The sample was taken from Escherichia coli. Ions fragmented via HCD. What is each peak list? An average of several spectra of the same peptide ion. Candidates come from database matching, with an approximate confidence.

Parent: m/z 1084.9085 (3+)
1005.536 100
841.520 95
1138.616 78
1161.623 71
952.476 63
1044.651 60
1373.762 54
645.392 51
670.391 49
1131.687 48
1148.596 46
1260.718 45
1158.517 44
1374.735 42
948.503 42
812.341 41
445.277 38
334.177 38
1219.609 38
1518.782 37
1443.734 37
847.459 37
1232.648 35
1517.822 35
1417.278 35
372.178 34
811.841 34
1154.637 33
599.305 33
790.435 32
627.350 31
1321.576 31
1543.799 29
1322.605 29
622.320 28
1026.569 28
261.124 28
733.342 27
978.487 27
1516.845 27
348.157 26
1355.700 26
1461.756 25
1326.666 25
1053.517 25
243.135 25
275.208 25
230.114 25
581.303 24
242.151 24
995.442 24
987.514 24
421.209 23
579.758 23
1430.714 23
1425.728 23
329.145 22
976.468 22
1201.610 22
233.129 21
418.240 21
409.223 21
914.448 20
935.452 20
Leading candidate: IEEVGPNNVPYIVATITSNSAGGQPVSLANLK (probable, 90%)
PTMs: none
Calculated mass: 3251.7038 Da
Share of listed intensity explained: 20%
Cleavages seen: 10 of 31
Species: Escherichia coli
Assigned peaks: 841.520 (y8), 952.476 (b9), 645.392 (y6), 445.277 (y4), 372.178 (b3), 1154.637 (y12), 1543.799 (y16), 1026.569 (y10), 1355.700 (y14), 243.135 (b2), 1425.728 (y15-NH3), 935.452 (b9-NH3)